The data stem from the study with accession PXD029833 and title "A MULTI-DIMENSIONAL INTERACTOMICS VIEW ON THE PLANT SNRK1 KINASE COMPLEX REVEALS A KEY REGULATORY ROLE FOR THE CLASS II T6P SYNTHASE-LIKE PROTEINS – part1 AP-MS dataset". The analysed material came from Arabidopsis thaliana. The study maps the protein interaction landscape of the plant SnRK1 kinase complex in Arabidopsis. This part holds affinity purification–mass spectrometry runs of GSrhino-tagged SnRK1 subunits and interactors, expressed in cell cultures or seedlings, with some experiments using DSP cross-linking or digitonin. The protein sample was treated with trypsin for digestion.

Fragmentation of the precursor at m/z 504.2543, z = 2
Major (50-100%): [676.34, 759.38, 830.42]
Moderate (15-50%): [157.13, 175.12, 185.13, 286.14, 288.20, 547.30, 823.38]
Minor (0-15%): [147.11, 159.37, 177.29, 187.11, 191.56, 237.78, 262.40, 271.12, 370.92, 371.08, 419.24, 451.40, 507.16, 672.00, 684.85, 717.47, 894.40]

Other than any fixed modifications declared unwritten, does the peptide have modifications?
Yes. Modification list: oxidation on M3.

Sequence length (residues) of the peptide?
Number of residues: 8.

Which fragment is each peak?
676.34 → y5
759.38 → y6-CH4SO
830.42 → y7-CH4SO
823.38 → y6
547.30 → y4
175.12 → y1
157.13 → a2
185.13 → b2
288.20 → y2
419.24 → y3

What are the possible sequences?
LAM(ox)EQMLR
Match probability: 0.99

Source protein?
Probable alpha,alpha-trehalose-phosphate synthase [UDP-forming] 7 (TPS7, Q9LMI0), residues 352 to 359.

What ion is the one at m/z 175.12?
m/z 175.12 corresponds to y1, i.e. the last residue (R), charge 1+.

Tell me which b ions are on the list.
b2.